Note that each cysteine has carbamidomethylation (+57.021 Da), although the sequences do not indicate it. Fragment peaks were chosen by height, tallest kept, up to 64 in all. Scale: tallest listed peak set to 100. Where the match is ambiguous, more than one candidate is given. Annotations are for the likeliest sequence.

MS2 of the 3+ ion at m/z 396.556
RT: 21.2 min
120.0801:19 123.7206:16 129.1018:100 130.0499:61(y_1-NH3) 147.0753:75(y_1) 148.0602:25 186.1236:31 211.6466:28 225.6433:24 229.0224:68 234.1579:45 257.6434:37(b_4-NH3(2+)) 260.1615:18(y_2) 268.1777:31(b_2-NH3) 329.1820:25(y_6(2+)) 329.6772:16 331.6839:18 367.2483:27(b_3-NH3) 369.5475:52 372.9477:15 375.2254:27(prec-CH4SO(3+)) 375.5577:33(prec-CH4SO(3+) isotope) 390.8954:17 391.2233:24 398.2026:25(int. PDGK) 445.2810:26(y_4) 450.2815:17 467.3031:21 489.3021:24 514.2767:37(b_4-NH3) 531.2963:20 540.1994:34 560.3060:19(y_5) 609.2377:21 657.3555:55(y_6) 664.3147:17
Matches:
#1 KRVM[+15.9949]PDGKIQ: near certain
Elemental formula: C50H90N16O15S | Cleavages seen: 5 of 9 | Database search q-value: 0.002 | Protein: Phenylalanine--tRNA ligase beta subunit (FARSB, Q9NSD9) | Location: 97-106 | Neutral mass: 1186.646 Da | Residues the ladder does not order: K1-M4, G7-K8

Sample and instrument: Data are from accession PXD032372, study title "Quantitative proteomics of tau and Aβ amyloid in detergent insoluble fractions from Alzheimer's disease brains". Organism of origin: Homo sapiens. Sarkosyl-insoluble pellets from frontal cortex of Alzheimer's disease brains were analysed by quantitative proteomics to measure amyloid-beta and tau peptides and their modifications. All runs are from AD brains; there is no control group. 1% sarkosyl extraction of frontal cortex, 100,000g pellet, trypsin or Lys-N digestion, stable isotope labelled standards, label-free LC-MS/MS on Orbitrap. The peptides come from proteins digested with Lys-N. Instrument: Orbitrap Eclipse, HCD.